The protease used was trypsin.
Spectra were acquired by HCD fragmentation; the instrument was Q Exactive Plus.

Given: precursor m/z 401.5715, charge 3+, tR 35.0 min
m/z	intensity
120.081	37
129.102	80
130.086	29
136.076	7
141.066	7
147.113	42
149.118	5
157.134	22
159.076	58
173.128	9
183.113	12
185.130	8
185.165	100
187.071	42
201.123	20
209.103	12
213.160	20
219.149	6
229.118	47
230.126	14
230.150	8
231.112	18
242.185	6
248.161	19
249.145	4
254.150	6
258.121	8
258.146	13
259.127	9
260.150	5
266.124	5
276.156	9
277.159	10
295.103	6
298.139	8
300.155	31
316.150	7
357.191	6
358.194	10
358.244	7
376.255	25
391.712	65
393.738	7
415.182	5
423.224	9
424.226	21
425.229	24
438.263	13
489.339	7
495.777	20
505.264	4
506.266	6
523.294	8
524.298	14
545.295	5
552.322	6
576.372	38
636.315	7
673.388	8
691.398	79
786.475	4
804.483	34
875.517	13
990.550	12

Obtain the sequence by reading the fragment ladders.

Neutral mass 1201.693 Da (precursor m/z 401.5715, 3+).

Beginning at water plus a proton (19.018), read the y ions from the C-terminus:
y1 147.113: +128.095 = K
y2 248.161: +101.048 = T
y3 376.255: +128.094 = K
y4 489.339: +113.084 = L/I
y5 576.372: +87.033 = S
y6 691.398: +115.026 = D
y7 804.483: +113.085 = L/I
y8 875.517: +71.034 = A
y9 990.550: +115.033 = D
The last y ion falls 212.15 short of MH+, which corresponds to a gap (could be L/I + V, in either order)

These singly charged ions give only part of the sequence: {212.15}DALDSLKTK. Read L as L or I.

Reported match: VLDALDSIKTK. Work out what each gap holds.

- VL: calculated 212.152, observed 212.15
Its calculated mass is 1201.692 Da, and the precursor gives 1201.693.

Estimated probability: 99%
Peak annotations:
129.102  y1-H2O
130.086  y1-NH3
147.113  y1
157.134  internal AL-CO
159.076  internal DA-CO
173.128  internal SI-CO
183.113  internal SI-H2O
185.130  internal AL
185.165  a2
187.071  internal DA
201.123  internal SI
213.160  b2
229.118  internal LD
230.150  y2-H2O
242.185  internal IK
248.161  y2
298.139  internal LDS-H2O
300.155  internal LDA
316.150  internal LDS
358.244  y3-H2O
376.255  y3
393.738  y7-H2O++
415.182  internal DALD
438.263  y8++
489.339  y4
495.777  y9++
552.322  y10++
576.372  y5
673.388  y6-H2O
691.398  y6
786.475  y7-H2O
804.483  y7
875.517  y8
990.550  y9